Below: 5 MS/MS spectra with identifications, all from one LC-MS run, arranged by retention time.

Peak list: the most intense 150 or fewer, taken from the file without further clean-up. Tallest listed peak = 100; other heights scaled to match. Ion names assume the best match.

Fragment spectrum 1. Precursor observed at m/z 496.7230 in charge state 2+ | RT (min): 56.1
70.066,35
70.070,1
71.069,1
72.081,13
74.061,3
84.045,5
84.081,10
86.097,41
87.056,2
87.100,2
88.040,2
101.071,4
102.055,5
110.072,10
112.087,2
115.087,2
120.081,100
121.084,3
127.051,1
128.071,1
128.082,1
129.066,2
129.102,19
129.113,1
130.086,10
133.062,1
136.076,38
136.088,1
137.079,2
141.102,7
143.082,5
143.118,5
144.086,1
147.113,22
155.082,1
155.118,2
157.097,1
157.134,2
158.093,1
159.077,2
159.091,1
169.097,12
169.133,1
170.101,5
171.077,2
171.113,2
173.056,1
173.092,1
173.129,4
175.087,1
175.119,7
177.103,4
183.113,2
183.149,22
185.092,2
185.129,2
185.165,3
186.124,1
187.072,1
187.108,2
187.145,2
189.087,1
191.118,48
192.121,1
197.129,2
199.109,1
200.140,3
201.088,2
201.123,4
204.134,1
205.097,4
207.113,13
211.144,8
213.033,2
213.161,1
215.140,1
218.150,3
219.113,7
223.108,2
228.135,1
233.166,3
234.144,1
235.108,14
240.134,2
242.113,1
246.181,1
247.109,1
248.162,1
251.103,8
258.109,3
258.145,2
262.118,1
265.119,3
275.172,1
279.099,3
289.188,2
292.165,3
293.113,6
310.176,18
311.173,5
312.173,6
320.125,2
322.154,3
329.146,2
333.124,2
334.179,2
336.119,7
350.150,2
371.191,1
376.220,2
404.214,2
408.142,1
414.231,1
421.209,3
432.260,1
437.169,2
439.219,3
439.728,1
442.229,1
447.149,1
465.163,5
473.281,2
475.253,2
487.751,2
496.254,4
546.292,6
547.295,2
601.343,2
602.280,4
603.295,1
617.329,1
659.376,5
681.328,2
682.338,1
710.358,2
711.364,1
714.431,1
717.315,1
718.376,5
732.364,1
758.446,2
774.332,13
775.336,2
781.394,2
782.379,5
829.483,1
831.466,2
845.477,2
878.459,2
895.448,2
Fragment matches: 120.081 is imm(F), 191.118 is a2, 136.076 is imm(Y), 147.113 is y1, 129.102 is y1-18, 310.176 is y2, 774.332 is y6, 130.086 is y1-17, 84.081 is imm(K-17), 336.119 is internal-GDY, 219.113 is b2, 102.055 is imm(E), 465.163 is internal-GDYE, 84.045 is imm(E-18), 602.280 is y4, 439.219 is y3, 421.209 is y3-18, 292.165 is y2-18, 121.084 is imm(F) 13C, 775.336 is y6 13C, 88.040 is imm(D), 320.125 is internal-FGD, 350.150 is y5-18^2, 137.079 is imm(Y) 13C, 717.315 is y5, 192.121 is a2 13C, 408.142 is internal-DYE
Best match: AFGDYEYK
Match probability: 98%
Likely also present: YAVLAADAAK (2+), giving 218.150 is y2, 235.108 is b2, 289.188 is y3, 334.179 is b3, 404.214 is y4, 475.253 is y5, 546.292 is y6, 659.376 is y7, 758.446 is y8, 829.483 is y9

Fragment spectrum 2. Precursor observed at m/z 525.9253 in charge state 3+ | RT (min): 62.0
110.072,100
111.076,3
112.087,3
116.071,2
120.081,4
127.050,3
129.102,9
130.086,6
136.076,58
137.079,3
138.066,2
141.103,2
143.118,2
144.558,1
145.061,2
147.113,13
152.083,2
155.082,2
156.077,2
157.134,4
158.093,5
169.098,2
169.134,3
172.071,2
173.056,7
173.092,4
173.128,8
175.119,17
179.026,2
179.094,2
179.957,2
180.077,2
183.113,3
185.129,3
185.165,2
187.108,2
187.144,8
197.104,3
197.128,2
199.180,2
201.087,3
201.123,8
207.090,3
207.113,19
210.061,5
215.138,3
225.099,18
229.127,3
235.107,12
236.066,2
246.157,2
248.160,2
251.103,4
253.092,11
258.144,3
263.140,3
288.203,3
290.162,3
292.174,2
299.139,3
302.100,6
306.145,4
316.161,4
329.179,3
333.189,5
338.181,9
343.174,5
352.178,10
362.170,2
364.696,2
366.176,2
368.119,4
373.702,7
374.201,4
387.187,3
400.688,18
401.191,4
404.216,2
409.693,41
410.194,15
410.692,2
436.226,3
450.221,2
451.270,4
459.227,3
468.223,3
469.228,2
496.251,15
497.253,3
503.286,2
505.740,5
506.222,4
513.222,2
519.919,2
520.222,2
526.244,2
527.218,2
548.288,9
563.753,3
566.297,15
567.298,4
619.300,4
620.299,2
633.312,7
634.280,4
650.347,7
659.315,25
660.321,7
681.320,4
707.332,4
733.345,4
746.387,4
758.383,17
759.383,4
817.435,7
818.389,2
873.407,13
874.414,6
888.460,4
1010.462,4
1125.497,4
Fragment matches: 110.072 is imm(H), 136.076 is imm(Y), 409.693 is b7^2, 659.315 is y5, 400.688 is b7-18^2, 225.099 is b2, 175.119 is y1, 758.383 is y6, 410.194 is b7^2 13C, 566.297 is b5, 496.251 is y4, 873.407 is y7, 253.092 is internal-DH, 352.178 is b6^2, 338.181 is b3, 548.288 is b5-18, 173.128 is internal-SL-28, 201.123 is internal-SL, 660.321 is y5 13C, 874.414 is y7 13C, 333.189 is y3, 505.740 is y8^2, 343.174 is b6-18^2, 158.093 is y1-17, 368.119 is internal-DHD, 451.270 is b4, 759.383 is y6 13C, 251.103 is internal-YS, 316.161 is y3-17, 401.191 is b7-18^2 13C, 567.298 is b5 13C, 1010.462 is y8, 1125.497 is y9, 497.253 is y4 13C, 207.090 is b2-18, 197.104 is a2, 112.087 is imm(R-17), 459.227 is b8^2, 263.140 is internal-VY, 111.076 is imm(H) 13C, 183.113 is internal-SL-18, 137.079 is imm(Y) 13C, 229.127 is y2-17, 366.176 is internal-IDH, 410.692 is b7^2 13C2, 246.157 is y2, 450.221 is b8-18^2, 818.389 is b7, 519.919 is prec-18^3
Best match: HSLIDHDVYYSAR
Match probability: 99%
Likely also present: YAAILDEEK (2+), giving 147.113 is y1, 235.107 is b2, 306.145 is b3, 520.222 is y4, 633.312 is y5, 817.435 is y7

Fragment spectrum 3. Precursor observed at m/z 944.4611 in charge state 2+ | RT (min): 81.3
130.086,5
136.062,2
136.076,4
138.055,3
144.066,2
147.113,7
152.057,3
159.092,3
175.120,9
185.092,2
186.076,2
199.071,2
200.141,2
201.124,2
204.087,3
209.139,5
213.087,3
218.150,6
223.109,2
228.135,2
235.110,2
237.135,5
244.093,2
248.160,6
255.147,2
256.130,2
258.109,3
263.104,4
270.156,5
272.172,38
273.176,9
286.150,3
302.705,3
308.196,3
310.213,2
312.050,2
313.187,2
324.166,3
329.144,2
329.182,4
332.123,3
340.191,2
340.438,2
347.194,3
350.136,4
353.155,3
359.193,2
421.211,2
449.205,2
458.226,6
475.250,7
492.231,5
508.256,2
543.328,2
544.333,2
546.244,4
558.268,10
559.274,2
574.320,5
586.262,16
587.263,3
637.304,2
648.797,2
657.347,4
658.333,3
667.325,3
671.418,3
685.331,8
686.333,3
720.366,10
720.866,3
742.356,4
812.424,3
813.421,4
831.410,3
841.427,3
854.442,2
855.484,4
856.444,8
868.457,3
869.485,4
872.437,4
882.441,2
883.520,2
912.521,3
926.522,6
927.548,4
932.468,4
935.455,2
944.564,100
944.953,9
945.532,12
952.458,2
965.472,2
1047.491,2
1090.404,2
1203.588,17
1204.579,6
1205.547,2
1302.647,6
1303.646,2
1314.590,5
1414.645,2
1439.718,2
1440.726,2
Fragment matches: 1203.588 is y12, 586.262 is b5, 720.366 is y14^2, 558.268 is a5, 685.331 is b6, 147.113 is y1, 475.250 is y4, 458.226 is y4-17, 218.150 is y2, 1302.647 is y13, 574.320 is y5, 130.086 is y1-17, 1314.590 is b13, 329.182 is y3-18, 350.136 is b3, 263.104 is b2, 932.468 is y9, 742.356 is b7, 813.421 is y16^2, 587.263 is b5 13C, 347.194 is y3, 332.123 is b3-18, 324.166 is internal-SVH, 720.866 is y14^2 13C, 667.325 is b6-18, 841.427 is b8, 686.333 is b6 13C, 935.455 is prec-18^2, 1439.718 is y14, 1047.491 is y10, 1303.646 is y13 13C, 559.274 is a5 13C, 1440.726 is y14 13C, 648.797 is b13-18^2, 201.124 is y2-17, 329.144 is internal-QEA, 200.141 is y2-18, 235.110 is a2, 421.211 is a4, 449.205 is b4
Best match: FDSVHVGVDGETAVQEAK
Match probability: 99%

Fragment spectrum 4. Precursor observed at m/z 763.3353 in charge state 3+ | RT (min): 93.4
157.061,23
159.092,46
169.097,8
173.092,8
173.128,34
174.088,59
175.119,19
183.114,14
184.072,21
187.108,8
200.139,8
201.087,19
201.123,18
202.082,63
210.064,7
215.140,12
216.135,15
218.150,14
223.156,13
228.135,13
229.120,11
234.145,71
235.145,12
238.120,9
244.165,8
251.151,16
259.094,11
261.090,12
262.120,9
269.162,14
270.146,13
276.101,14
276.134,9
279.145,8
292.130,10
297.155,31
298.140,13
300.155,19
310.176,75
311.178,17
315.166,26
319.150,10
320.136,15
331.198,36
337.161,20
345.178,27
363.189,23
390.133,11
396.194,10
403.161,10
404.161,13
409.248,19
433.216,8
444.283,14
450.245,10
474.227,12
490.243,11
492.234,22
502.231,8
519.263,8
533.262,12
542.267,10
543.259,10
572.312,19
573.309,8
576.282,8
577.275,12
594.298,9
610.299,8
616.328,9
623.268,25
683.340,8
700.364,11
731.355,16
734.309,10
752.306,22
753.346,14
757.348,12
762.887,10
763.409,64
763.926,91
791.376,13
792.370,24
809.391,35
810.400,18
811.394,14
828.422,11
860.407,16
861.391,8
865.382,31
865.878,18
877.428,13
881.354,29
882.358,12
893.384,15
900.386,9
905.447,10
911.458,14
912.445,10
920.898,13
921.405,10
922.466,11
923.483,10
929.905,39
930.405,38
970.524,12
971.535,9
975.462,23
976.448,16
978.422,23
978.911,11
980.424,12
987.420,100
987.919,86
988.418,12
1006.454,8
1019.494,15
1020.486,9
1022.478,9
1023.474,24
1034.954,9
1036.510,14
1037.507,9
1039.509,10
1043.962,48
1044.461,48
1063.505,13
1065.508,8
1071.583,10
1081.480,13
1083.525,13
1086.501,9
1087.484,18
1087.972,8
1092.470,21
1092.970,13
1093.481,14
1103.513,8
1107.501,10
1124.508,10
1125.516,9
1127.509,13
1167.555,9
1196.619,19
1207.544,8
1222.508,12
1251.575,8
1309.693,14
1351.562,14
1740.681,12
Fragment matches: 987.420 is y16^2, 987.919 is y16^2 13C, 234.145 is y2, 202.082 is b2, 174.088 is a2, 1044.461 is y17^2 13C, 1043.962 is y17^2, 929.905 is y15^2, 930.405 is y15^2 13C, 173.128 is internal-SI-28, 865.382 is y14^2, 297.155 is b3-18, 881.354 is y7, 345.178 is y3-18, 315.166 is b3, 623.268 is y5, 978.422 is y16-18^2, 363.189 is y3, 752.306 is y6, 492.234 is y4, 184.072 is b2-18, 201.123 is internal-SI, 1087.484 is y18^2, 865.878 is y14^2 13C, 216.135 is y2-18, 183.114 is internal-SI-18, 298.140 is b3-17, 920.898 is y15-18^2, 1081.480 is y9, 980.424 is y8, 261.090 is internal-EM, 474.227 is y4-18, 988.418 is y16^2 13C2, 882.358 is y7 13C, 757.348 is y12^2, 390.133 is internal-EEM, 978.911 is y16-17^2, 229.120 is internal-ID, 259.094 is internal-EE, 921.405 is y15-18^2 13C, 734.309 is y6-18, 1034.954 is y17-18^2, 173.092 is y3-18^2
Best match: NSIDESERFETVEEMEESK
Match probability: 99%

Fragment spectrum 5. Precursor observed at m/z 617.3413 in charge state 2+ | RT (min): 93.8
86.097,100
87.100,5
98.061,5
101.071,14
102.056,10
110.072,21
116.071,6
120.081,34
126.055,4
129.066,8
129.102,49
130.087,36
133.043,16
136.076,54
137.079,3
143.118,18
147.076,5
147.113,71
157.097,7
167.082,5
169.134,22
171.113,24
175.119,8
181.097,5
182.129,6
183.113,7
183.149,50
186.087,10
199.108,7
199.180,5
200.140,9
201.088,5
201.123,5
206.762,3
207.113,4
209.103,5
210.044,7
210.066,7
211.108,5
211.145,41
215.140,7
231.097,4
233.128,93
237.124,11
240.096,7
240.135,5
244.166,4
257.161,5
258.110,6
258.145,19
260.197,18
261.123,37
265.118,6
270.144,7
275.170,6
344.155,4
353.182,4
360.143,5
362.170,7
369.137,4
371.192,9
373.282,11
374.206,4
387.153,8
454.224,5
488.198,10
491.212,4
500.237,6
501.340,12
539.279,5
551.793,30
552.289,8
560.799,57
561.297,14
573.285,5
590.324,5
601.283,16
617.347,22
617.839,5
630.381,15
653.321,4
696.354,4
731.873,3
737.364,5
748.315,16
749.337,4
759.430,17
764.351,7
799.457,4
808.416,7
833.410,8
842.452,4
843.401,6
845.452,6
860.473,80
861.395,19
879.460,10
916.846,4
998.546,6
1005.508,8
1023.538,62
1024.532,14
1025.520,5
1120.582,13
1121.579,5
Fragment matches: 86.097 is imm(L/I), 233.128 is internal-PY-28, 860.473 is y7, 147.113 is y1, 1023.538 is y8, 560.799 is y9^2, 136.076 is imm(Y), 183.149 is a2, 129.102 is y1-18, 211.145 is b2, 261.123 is internal-PY, 130.087 is y1-17, 551.793 is y9-18^2, 861.395 is b7, 260.197 is y2, 759.430 is y6, 748.315 is internal-PYTEEQ, 630.381 is y5, 101.071 is imm(Q), 561.297 is y9^2 13C, 1120.582 is y9, 501.340 is y4, 373.282 is y3, 237.124 is internal-YT-28, 488.198 is internal-TEEQ, 102.056 is imm(E), 371.192 is internal-EQL, 833.410 is a7, 552.289 is y9-18^2 13C, 387.153 is internal-EEQ, 362.170 is internal-PYT, 240.096 is internal-EQ-18, 258.110 is internal-EQ, 500.237 is internal-EEQL, 265.118 is internal-YT, 87.100 is imm(L/I) 13C, 1121.579 is y9 13C, 360.143 is internal-TEE, 491.212 is internal-PYTE, 842.452 is y7-18, 374.206 is b3, 353.182 is internal-EQL-18, 231.097 is internal-TE, 137.079 is imm(Y) 13C
Best match: LPYTEEQLIK
Match probability: 99%

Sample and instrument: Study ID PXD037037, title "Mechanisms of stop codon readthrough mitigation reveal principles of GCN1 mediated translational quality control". Species in the dataset: Caenorhabditis elegans and Homo sapiens. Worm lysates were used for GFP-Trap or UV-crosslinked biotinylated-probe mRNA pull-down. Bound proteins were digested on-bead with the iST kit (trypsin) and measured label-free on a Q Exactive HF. The protease here was trypsin. Spectra from Q Exactive HF, fragmentation method HCD.